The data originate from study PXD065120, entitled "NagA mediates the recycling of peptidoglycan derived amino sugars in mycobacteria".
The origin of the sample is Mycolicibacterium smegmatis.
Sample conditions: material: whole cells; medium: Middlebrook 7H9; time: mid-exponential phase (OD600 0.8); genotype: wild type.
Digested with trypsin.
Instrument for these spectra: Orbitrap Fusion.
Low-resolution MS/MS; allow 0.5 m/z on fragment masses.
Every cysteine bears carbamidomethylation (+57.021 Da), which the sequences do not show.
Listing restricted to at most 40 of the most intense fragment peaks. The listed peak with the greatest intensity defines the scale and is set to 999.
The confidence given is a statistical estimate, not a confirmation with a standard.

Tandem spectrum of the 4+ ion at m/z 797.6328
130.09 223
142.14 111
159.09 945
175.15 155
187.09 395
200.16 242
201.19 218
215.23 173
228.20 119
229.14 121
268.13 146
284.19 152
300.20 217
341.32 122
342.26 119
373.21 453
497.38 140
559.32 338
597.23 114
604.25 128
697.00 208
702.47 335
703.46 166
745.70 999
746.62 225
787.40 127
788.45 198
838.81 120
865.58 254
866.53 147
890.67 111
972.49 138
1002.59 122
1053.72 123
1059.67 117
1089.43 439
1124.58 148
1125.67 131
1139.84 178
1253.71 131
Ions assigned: 175.15 (y1 +R), 702.47 (y6), 865.58 (y7 +Y), 1002.59 (y8 +H), 1059.67 (y9 +G), 745.70 (y13(2+)), 497.38 (y13(3+)), 838.81 (y14(2+) +W), 559.32 (y14(3+)), 187.09 (b2 +AD), 300.20 (b3 +I), 200.16 (b4(2+) +V), 159.09 (Imm-W), 703.46 (y6 iso1), 866.53 (y7 iso1)
Leading candidate: ADIVEVMHTSQDWWPADFGHYGPLFIR
Estimated probability: 0.90
PTMs: none; Calculated mass: 3186.5022 Da; Matched intensity: 52%; Cleavages seen: 10 of 26; Protein's organism: Mycolicibacterium smegmatis; Measured neutral mass: 3186.502 Da; Residues whose order the peaks leave open: A1-D2, E5-W13, P15-F18, G22-I26